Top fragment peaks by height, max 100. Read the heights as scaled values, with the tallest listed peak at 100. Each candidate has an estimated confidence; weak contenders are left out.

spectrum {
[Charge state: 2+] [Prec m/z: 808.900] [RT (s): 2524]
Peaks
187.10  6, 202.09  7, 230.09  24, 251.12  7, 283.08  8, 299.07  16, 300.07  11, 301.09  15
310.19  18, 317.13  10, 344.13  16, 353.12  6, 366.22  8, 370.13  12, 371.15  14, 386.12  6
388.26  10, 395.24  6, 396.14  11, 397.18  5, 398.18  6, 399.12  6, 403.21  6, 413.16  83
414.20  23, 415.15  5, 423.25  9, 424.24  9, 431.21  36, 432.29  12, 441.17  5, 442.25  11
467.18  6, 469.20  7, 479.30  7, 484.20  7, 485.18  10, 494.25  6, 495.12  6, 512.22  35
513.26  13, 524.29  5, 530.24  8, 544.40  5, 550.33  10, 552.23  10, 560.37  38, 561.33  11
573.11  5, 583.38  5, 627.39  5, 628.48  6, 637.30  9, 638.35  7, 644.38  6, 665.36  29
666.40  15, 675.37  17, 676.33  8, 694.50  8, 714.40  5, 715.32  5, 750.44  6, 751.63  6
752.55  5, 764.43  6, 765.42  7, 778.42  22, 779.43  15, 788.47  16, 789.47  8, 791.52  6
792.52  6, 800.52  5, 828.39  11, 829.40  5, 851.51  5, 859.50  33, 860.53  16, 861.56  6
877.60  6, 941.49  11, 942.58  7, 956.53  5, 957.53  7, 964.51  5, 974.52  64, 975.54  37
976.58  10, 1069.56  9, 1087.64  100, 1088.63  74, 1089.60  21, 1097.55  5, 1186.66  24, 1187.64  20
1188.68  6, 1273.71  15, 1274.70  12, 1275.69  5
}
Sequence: [+43.0058]-ADNSVLDALDHLYK
Confidence in the match: highly likely, 90%
PTMs: carbamylation on the N-terminus
Calculated monoisotopic mass: 1615.7842 Da
Intensity explained: 58%
Bonds covered: 11 of 13
Neutral mass: 1615.785 Da
Assignments: 310.19 is y2, 423.25 is y3, 560.37 is y4, 675.37 is y5, 788.47 is y6, 859.50 is y7, 974.52 is y8, 1087.64 is y9, 544.40 is y9^2+, 1186.66 is y10, 1273.71 is y11, 637.30 is y11^2+, 694.50 is y12^2+, 230.09 is b2, 344.13 is b3, 431.21 is b4, 530.24 is b5, 829.40 is b8, 956.53 is y8-H2O, 957.53 is y8-NH3, 1069.56 is y9-H2O, 413.16 is b4-H2O, 512.22 is b5-H2O, 202.09 is a2, 403.21 is a4, 432.29 is b4 M+1, 561.33 is y4 M+1, 676.33 is y5 M+1, 789.47 is y6 M+1, 860.53 is y7 M+1, 975.54 is y8 M+1, 1088.63 is y9 M+1, 1187.64 is y10 M+1, 1274.70 is y11 M+1

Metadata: Proteins were proteolysed with trypsin. Precursors were fragmented using HCD; instrument: Orbitrap Fusion Lumos. Low-resolution MS/MS; allow 0.5 m/z on fragment masses.